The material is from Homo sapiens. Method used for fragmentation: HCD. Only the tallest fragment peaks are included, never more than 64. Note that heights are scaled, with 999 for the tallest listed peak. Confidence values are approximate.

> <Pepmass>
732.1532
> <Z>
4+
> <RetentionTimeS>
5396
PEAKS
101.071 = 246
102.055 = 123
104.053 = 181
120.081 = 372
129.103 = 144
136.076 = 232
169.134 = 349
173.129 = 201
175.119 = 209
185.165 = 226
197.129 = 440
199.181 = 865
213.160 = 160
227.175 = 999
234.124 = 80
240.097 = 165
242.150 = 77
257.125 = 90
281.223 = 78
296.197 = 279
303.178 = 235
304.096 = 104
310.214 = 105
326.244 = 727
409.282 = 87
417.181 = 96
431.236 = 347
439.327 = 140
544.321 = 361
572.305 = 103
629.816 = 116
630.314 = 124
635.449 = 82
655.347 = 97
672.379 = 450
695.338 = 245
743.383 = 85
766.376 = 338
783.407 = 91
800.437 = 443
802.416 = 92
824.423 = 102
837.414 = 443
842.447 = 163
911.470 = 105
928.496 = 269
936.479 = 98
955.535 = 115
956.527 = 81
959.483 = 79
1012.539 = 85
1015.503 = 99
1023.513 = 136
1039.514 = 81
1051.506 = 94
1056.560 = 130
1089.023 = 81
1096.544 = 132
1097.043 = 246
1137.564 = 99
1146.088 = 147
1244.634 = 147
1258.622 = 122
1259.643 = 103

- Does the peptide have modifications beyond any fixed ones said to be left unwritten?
  Nope.

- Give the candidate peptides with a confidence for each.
  1) ILVLPVVFETEKLQMEQQQQLQQR | 99%

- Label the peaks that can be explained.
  [(101.071, "immonium Q"), (102.055, "immonium E"), (104.053, "immonium M"), (120.081, "immonium F"), (169.134, "PV-CO internal"), (175.119, "y1"), (185.165, "LV-CO internal"), (197.129, "PV internal"), (199.181, "a2"), (213.160, "LV internal"), (227.175, "b2"), (242.150, "LQ internal"), (257.125, "QQ internal"), (296.197, "PVV internal"), (303.178, "y2"), (310.214, "VLP internal"), (326.244, "b3"), (409.282, "VLPV internal"), (431.236, "y3"), (439.327, "b4"), (544.321, "y4"), (572.305, "PVVFE internal"), (635.449, "b6"), (655.347, "y5-NH3"), (672.379, "y5"), (783.407, "y6-NH3"), (800.437, "y6"), (911.470, "y7-NH3"), (928.496, "y7"), (1056.560, "y8"), (1096.544, "y17++"), (1097.043, "y17++ isotope"), (1137.564, "y18-NH3++")]